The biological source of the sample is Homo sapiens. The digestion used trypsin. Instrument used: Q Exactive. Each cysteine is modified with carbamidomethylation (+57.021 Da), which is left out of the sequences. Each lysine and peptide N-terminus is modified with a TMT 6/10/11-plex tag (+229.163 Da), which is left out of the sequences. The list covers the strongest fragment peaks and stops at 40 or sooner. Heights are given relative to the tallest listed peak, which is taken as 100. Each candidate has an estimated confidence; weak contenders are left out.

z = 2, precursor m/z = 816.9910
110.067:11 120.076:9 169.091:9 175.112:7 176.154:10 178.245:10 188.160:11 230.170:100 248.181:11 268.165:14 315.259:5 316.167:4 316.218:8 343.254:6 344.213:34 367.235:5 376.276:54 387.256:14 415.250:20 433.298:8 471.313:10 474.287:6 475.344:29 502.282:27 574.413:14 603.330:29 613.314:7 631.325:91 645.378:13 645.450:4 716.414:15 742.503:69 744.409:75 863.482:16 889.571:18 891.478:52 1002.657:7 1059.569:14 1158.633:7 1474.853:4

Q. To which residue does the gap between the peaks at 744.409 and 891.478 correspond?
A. The observed gap, 147.069, agrees with the residue mass of phenylalanine (F), 147.068.

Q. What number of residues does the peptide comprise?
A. It has 11 residues.

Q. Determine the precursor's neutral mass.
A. Evaluating 2 × (m/z − 1.00728) gives 1631.967 Da.

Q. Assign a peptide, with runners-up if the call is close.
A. NASELFPAVVK
Confidence in the match: 0.99
Next best: n/a

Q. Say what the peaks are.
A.
- y1 +K, 376.28
- y2 +V, 475.34
- y3 +V, 574.41
- y4 +A, 645.45
- y5 +P, 742.50
- y6 +F, 889.57
- y7 +L, 1002.66
- b1 +N, 344.21
- b2 +A, 415.25
- b3 +S, 502.28
- b4 +E, 631.33
- b5 +L, 744.41
- b6 +F, 891.48
- b8 +PA, 1059.57
- b9 +V, 1158.63
- b4-H2O, 613.31
- a1, 316.22
- a2, 387.26
- a3, 474.29
- a4, 603.33
- a5, 716.41
- a6, 863.48
- internal PAV, 268.17
- internal FPA, 316.17
- internal PAVV, 367.24
- cleaved tag, 230.17

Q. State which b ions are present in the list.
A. b1, b2, b3, b4, b5, b6, b8 and b9.

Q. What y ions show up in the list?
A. y1, y2, y3, y4, y5, y6 and y7.